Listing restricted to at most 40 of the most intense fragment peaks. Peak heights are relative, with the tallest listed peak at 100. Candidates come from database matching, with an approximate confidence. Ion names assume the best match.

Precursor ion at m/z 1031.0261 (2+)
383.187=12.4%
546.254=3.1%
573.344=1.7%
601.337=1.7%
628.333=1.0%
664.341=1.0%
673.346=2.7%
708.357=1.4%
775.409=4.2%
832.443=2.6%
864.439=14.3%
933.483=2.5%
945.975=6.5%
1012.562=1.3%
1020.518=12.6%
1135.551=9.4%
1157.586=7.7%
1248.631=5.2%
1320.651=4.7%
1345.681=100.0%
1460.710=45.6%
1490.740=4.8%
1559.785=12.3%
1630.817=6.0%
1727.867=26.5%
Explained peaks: 573.344 a_6 | 601.337 b_6 | 664.341 y_12-H2O++ | 673.346 y_12++ | 832.443 y_7 | 864.439 y_16++ | 933.483 y_8 | 945.975 y_17++ | 1020.518 y_9 | 1135.551 y_10 | 1248.631 y_11 | 1345.681 y_12 | 1460.710 y_13 | 1559.785 y_14 | 1630.817 y_15 | 1727.867 y_16
Candidates:
#1 GIYPAVDPLDSTSTMLQPR - near certain, 99%
Explained intensity: 86%; Backbone bonds with an ion: 11 of 18; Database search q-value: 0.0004; Protein match: ATP synthase subunit beta, chloroplastic (atpB, P19366); Residues: 360-378; Organism: Arabidopsis thaliana; Order not shown by the fragments: G1-I2, S13-R19

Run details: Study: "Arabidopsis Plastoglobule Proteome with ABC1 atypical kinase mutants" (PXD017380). Species: Arabidopsis thaliana. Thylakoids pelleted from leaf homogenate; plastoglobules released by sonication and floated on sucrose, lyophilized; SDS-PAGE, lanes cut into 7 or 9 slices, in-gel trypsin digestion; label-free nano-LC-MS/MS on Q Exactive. Conditions of this sample: strain: Col-0; time: 2.5 weeks growth; medium: soil, 16 hour photoperiod. The proteins underwent trypsin digestion. The data come from Q Exactive.